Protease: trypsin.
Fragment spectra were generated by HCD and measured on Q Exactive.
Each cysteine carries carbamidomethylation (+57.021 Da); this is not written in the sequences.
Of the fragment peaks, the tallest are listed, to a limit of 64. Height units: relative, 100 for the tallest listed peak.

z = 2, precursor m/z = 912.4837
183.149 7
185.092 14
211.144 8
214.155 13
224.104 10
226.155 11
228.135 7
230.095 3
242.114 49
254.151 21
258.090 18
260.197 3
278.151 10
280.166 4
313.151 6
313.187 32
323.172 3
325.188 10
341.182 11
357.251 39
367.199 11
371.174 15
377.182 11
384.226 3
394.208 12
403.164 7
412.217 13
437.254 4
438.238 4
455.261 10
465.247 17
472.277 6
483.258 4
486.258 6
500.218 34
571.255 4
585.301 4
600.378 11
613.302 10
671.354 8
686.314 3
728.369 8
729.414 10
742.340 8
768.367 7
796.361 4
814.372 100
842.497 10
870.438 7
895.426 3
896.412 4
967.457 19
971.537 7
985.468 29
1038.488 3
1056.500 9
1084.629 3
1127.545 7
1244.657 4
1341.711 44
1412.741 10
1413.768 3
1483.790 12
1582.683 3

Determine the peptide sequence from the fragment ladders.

For precursor m/z 912.4837 and charge 2+: neutral mass 1822.953 Da.

Reading the y ions from the C-terminus, with water plus a proton (19.018) as the start:
y2 260.197: +241.179 = a gap that could be K + L/I
y3 357.251: +97.054 = P
y4 472.277: +115.026 = D
y5 600.378: +128.101 = K
y6 729.414: +129.036 = E
y7 842.497: +113.083 = L/I
y8 971.537: +129.040 = E
y9 1084.629: +113.092 = L/I
y10 1244.657: +160.028 = C(+57.02)
y11 1341.711: +97.054 = P
y12 1412.741: +71.030 = A
y13 1483.790: +71.049 = A
Subtracting the last y ion from MH+: 340.17 = an unresolved gap

b series, read from the N-terminus, starting from a proton (1.007):
b2 185.092: +184.085 = a gap that could be P + S
b3 242.114: +57.022 = G
b4 341.182: +99.068 = V
b5 412.217: +71.035 = A
b6 483.258: +71.041 = A

Partial sequence: [184.085 Da]GVAAPCLELEKDP[241.179 Da]. Read L as L or I.

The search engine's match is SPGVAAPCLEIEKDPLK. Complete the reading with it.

Gap 184.085 -> SP (184.085)
Gap 241.179 -> LK (241.179)
The peptide's calculated mass is 1822.950 Da.

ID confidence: very high
Explained peaks: {"b2": 185.092, "b3-H2O": 224.104, "internal GVA": 228.135, "b3": 242.114, "internal PGV": 254.151, "y2": 260.197, "a4": 313.187, "b4-H2O": 323.172, "internal PGVA": 325.188, "b4": 341.182, "y3": 357.251, "internal PCL": 371.174, "a5": 384.226, "b5-H2O": 394.208, "internal CLE": 403.164, "b5": 412.217, "a6": 455.261, "b6-H2O": 465.247, "y4": 472.277, "b6": 483.258, "internal IEKD": 486.258, "internal PCLE": 500.218, "y5": 600.378, "internal PCLEI": 613.302, "y11++": 671.354, "y6": 729.414, "internal PCLEIE": 742.340, "y7": 842.497, "y8": 971.537, "y9": 1084.629, "y10": 1244.657, "y11": 1341.711, "y12": 1412.741, "y13": 1483.790}